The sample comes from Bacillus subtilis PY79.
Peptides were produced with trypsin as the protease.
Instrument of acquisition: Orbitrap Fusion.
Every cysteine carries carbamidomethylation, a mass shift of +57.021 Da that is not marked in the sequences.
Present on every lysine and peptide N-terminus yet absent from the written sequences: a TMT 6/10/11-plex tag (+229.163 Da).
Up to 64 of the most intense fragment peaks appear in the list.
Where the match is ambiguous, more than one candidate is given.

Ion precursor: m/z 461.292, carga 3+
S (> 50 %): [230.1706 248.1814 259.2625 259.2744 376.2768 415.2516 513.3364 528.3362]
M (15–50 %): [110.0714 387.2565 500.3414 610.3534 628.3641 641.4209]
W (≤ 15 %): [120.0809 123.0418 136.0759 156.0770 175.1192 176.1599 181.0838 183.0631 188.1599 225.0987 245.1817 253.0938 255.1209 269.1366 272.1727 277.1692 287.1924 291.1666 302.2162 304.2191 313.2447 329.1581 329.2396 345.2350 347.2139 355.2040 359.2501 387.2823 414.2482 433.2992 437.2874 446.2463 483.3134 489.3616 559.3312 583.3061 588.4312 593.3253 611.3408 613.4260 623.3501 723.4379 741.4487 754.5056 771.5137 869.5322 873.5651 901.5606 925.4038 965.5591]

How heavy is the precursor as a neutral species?
It comes to 1380.854 Da, via (m/z − 1.00728) × 3.

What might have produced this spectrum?
GQILIN(+0.98)HK
Posterior probability: 99%

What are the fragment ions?
imm. H 110.0714
N(+0.98)H-CO internal 225.0987
tag ion 230.1706
N(+0.98)H internal 253.0938
b1 287.1924
y1-NH3 359.2501
y1 376.2768
a2 387.2565
b2 415.2516
a3 500.3414
y2 513.3364
b3 528.3362
y3-H2O 610.3534
y3-NH3 611.3408
a4 613.4260
y3 628.3641
b4 641.4209
y4-H2O 723.4379
y4 741.4487
b5 754.5056
b6 869.5322

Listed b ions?
b1, b2, b3, b4, b5 and b6.

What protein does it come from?
Cell division ATP-binding protein FtsE (ftsE, O34814), residues 57 to 64.

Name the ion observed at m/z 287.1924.
m/z 287.1924 is labelled b1, which refers to the first residue (G), charge 1+.